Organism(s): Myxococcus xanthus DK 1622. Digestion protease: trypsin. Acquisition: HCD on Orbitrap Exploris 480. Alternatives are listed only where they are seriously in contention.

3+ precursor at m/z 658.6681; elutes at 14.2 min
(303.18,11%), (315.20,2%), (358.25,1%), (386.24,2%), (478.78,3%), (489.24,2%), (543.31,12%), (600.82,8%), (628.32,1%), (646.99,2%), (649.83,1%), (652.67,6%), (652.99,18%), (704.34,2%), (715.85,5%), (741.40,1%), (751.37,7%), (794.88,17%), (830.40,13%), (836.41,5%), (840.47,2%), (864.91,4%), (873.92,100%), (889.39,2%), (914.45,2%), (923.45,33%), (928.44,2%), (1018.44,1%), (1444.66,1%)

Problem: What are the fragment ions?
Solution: 303.18 is y2 +QR; 489.24 is y4 +GE; 478.78 is y8^2+; 543.31 is y9^2+ +E; 600.82 is y10^2+ +D; 715.85 is y12^2+ +DD; 751.37 is y13^2+ +A; 794.88 is y14^2+ +S; 830.40 is y15^2+ +A; 873.92 is y16^2+ +S; 923.45 is y17^2+ +V; 315.20 is b3 +KVS; 386.24 is b4 +A; 889.39 is b9; 1018.44 is b10 +E; 836.41 is b16^2+; 628.32 is y5-NH3; 741.40 is y6-NH3; 840.47 is y7-NH3; 864.91 is y16-H2O^2+; 914.45 is y17-H2O^2+; 358.25 is a4; 652.67 is precursor-H2O^3+; 652.99 is precursor-NH3^3+

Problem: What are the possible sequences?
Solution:
1) KVSASADDDEVVLRGEQR (0.99)

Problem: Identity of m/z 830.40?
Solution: m/z 830.40 represents y15^2+, namely the last 15 residues (ASADDDEVVLRGEQR), charge 2+.

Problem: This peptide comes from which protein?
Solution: Polyketide synthase type I (MXAN_4300, Q1D4E8), residues 1010 to 1027.

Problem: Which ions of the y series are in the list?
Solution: y2, y4, y8, y9, y10, y12, y13, y14, y15, y16 and y17.

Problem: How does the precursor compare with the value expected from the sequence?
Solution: By calculation the m/z is 658.6677, which means an error of +0.5 ppm.